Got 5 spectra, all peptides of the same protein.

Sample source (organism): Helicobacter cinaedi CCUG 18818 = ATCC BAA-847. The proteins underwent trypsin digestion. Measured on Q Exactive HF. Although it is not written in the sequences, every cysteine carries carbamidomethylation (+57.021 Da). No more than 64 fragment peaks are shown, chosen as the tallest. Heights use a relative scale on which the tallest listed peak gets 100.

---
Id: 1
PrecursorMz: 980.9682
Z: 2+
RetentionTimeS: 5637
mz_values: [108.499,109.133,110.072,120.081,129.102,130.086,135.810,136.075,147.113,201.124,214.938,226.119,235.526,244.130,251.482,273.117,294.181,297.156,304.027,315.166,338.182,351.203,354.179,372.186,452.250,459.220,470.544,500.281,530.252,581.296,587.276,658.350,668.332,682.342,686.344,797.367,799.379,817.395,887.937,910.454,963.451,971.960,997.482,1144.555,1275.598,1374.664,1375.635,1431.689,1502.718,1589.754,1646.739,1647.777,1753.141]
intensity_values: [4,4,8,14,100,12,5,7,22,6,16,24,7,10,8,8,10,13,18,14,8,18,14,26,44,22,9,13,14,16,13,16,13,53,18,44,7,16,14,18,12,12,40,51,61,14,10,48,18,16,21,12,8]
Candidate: ADKGSAGVMFSIDTETGFK
P(correct): 99%
Peaks accounted for: immonium F (120.081) | y1-H2O (129.102) | y1-NH3 (130.086) | y1 (147.113) | int SI (201.124) | int DK (244.130) | int GSAG (273.117) | y2 (294.181) | b3-H2O (297.156) | b3 (315.166) | y3 (351.203) | b4-H2O (354.179) | b4 (372.186) | y4 (452.250) | b5 (459.220) | b6 (530.252) | y5 (581.296) | b7 (587.276) | a8 (658.350) | b8-H2O (668.332) | y6 (682.342) | b8 (686.344) | y7 (797.367) | b9-H2O (799.379) | b9 (817.395) | y17^2 (887.937) | y8 (910.454) | precursor-H2O^2 (971.960) | y9 (997.482) | y10 (1144.555) | y11 (1275.598) | y12 (1374.664) | y13 (1431.689) | y14 (1502.718) | y15 (1589.754)

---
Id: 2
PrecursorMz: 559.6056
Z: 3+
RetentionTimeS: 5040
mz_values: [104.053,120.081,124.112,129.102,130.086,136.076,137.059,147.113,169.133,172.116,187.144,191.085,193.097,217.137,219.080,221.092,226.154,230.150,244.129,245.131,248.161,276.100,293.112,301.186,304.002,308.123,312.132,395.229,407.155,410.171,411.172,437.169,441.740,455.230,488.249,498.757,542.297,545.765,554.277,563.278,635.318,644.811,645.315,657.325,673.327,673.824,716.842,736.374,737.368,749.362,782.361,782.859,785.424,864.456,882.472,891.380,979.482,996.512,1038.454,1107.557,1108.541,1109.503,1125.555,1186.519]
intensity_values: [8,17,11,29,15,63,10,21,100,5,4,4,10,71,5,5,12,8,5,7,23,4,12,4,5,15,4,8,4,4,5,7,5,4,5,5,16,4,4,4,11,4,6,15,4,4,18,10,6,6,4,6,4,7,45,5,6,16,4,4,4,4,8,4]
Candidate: IMSGYENPKDFFTK
P(correct): 99%
Peaks accounted for: immonium M (104.053) | immonium F (120.081) | y1-H2O (129.102) | y1-NH3 (130.086) | immonium Y (136.076) | y1 (147.113) | int MS-CO (191.085) | int GY-CO (193.097) | a2 (217.137) | int MS (219.080) | int GY (221.092) | int PK (226.154) | y2-H2O (230.150) | int KD (244.129) | b2 (245.131) | y2 (248.161) | int MSG (276.100) | int YE (293.112) | int SGY (308.123) | y3 (395.229) | int YEN (407.155) | int DFF (410.171) | int SGYE (437.169) | y7^2 (441.740) | int PKDF (488.249) | y8^2 (498.757) | y4 (542.297) | y9-H2O^2 (554.277) | y9^2 (563.278) | int PKDFF (635.318) | y10^2 (644.811) | y10^2+i (645.315) | y5 (657.325) | y11^2 (673.327) | y11^2+i (673.824) | y12^2 (716.842) | y13^2 (782.361) | y13^2+i (782.859) | y6 (785.424) | y7-H2O (864.456) | y7 (882.472) | y8-NH3 (979.482) | y8 (996.512) | y9-H2O (1107.557) | y9-NH3 (1108.541) | y9 (1125.555)

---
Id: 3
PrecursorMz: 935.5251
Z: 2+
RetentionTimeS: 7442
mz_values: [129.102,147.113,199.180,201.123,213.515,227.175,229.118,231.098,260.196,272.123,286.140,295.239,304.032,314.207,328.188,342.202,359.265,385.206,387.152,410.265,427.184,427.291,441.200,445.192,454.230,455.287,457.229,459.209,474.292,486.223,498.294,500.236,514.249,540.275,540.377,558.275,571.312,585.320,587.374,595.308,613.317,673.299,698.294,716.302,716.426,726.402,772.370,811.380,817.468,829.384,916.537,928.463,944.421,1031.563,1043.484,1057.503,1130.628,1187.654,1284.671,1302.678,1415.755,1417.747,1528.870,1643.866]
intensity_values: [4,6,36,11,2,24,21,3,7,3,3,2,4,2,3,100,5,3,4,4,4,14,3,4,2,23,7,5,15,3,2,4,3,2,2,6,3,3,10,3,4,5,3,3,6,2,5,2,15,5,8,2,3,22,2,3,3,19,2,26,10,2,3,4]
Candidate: IIDLLDGVDVTEIDVLK
P(correct): 99%
Peaks accounted for: y1-H2O (129.102) | y1 (147.113) | a2 (199.180) | int VT (201.123) | b2 (227.175) | int ID (229.118) | int TE (231.098) | y2 (260.196) | int DGV (272.123) | int LDG (286.140) | a3 (314.207) | int IDV (328.188) | b3 (342.202) | y3 (359.265) | int LDGV (385.206) | int DGVD (387.152) | a4 (427.291) | int DVTE (445.192) | b4 (455.287) | int DLLD (457.229) | int TEID (459.209) | y4 (474.292) | y11-H2O^2 (585.320) | y5 (587.374) | y6 (716.426) | y7 (817.468) | y8 (916.537) | y9 (1031.563) | y10 (1130.628) | y11 (1187.654) | y12-H2O (1284.671) | y12 (1302.678) | y13 (1415.755) | y15 (1643.866)

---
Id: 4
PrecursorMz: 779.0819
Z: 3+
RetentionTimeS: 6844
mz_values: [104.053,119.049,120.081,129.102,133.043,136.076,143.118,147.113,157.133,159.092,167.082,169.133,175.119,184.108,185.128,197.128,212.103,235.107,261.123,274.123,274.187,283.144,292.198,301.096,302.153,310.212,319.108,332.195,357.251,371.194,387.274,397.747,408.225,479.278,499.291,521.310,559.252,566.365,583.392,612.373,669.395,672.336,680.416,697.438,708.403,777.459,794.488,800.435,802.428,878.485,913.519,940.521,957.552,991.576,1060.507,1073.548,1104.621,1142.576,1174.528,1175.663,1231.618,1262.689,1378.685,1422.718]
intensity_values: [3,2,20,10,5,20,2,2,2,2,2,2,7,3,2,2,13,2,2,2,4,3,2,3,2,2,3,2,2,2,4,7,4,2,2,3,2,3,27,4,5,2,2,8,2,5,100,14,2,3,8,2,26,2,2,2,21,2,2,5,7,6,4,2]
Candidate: KIAEGIGMICSAFYPNPVIVR
P(correct): 99%
Peaks accounted for: immonium M (104.053) | immonium F (120.081) | immonium C(cam) (133.043) | immonium Y (136.076) | int IA-CO (157.133) | int PV-CO (169.133) | y1 (175.119) | int PN-CO (184.108) | int IA (185.128) | int PV (197.128) | int PN (212.103) | int YP (261.123) | int IC (274.123) | y2 (274.187) | y5^2 (292.198) | int CSA-H2O (301.096) | int IGM (302.153) | int PVI (310.212) | int CSA (319.108) | int IAEG (371.194) | y3 (387.274) | y7^2 (397.747) | int PNPV (408.225) | y8^2 (479.278) | b5 (499.291) | int PNPVI (521.310) | y5-NH3 (566.365) | y5 (583.392) | b6 (612.373) | b7 (669.395) | y6-NH3 (680.416) | y6 (697.438) | y7-NH3 (777.459) | y7 (794.488) | b8 (800.435) | b9 (913.519) | y8-NH3 (940.521) | y8 (957.552) | b10 (1073.548) | y9 (1104.621) | b11-H2O (1142.576) | y10 (1175.663) | b12 (1231.618) | y11 (1262.689) | b13 (1378.685) | y12 (1422.718)

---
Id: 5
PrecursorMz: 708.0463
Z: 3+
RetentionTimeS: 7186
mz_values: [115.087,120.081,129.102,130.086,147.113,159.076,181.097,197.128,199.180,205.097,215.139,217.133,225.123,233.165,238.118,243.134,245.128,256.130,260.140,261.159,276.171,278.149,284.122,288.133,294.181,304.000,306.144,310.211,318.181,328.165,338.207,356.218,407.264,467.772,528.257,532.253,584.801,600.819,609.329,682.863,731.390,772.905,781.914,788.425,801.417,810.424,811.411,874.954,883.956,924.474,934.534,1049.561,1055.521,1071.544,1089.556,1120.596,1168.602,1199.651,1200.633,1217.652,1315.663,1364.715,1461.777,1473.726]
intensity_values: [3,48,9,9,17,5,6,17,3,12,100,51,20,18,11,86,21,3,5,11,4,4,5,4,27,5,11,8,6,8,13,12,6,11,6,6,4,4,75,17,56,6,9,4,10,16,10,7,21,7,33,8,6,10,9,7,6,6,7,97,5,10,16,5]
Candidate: ELIFGTPFPADLREEIFK
P(correct): 99%
Peaks accounted for: immonium F (120.081) | y1-H2O (129.102) | y1-NH3 (130.086) | y1 (147.113) | int GT (159.076) | int FG (205.097) | a2 (215.139) | int PF-CO (217.133) | b2-H2O (225.123) | int IF-CO (233.165) | int GTP-H2O (238.118) | b2 (243.134) | int PF (245.128) | int GTP (256.130) | int IF (261.159) | y2-H2O (276.171) | int PAD (284.122) | int FGT-H2O (288.133) | y2 (294.181) | int FGT (306.144) | int IFG (318.181) | b3-H2O (338.207) | b3 (356.218) | y3 (407.264) | y7^2 (467.772) | y10-NH3^2 (600.819) | y10^2 (609.329) | y11^2 (682.863) | y12^2 (731.390) | y13-H2O^2 (772.905) | y13^2 (781.914) | y14-H2O^2 (801.417) | y14^2 (810.424) | y15-H2O^2 (874.954) | y15^2 (883.956) | y7 (934.534) | y8 (1049.561) | y9 (1120.596) | y10-H2O (1199.651) | y10-NH3 (1200.633) | y10 (1217.652) | y11 (1364.715) | y12 (1461.777)

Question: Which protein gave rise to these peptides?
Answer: Phosphoenolpyruvate synthase (ppsA, A0AAI8QG50).

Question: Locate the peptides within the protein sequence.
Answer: IIDLLDGVDVTEIDVLK (63-79), ELIFGTPFPADLREEIFK (87-104), ADKGSAGVMFSIDTETGFK (194-212), IMSGYENPKDFFTK (557-570), KIAEGIGMICSAFYPNPVIVR (571-591).

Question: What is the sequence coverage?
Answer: They cover 11% of the protein, 89 of its 809 residues.